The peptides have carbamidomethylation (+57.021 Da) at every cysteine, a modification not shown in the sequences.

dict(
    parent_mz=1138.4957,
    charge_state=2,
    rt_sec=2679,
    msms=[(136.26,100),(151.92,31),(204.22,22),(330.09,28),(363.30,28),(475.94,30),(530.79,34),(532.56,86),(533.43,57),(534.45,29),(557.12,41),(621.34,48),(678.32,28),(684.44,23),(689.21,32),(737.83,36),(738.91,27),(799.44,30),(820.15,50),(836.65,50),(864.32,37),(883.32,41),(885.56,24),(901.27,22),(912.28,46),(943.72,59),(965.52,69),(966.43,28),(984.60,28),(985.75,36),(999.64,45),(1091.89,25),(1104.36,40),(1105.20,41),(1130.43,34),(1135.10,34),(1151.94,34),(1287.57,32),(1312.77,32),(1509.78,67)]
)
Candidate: SMQEYKDTGGVDEGMDGISTR
Confidence: 0.90
Modified residues: none
Formula: C91H146N26O38S2
Calculated monoisotopic mass: 2274.9733 Da
Matched intensity: 31%
Backbone bonds with an ion: 4 of 20
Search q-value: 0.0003
Species: Methylorubrum extorquens
Neutral mass: 2274.977 Da
Residues whose order the peaks leave open: S1-K6, D7-D12, G14-I18, S19-R21
What each peak is: 363.30 is y3, 836.65 is y8, 965.52 is y9, 1509.78 is y15, 330.09 is b3-NH3, 621.34 is b5-H2O, 864.32 is b7-H2O, 901.27 is y17++ or b17++, 1130.43 is precursor-NH3++, 136.26 is immonium Y

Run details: The sample material stems from Methylorubrum extorquens PA1. The sample was digested using trypsin. Setup: Orbitrap Fusion, HCD. Fragment m/z values are accurate only to about 0.5.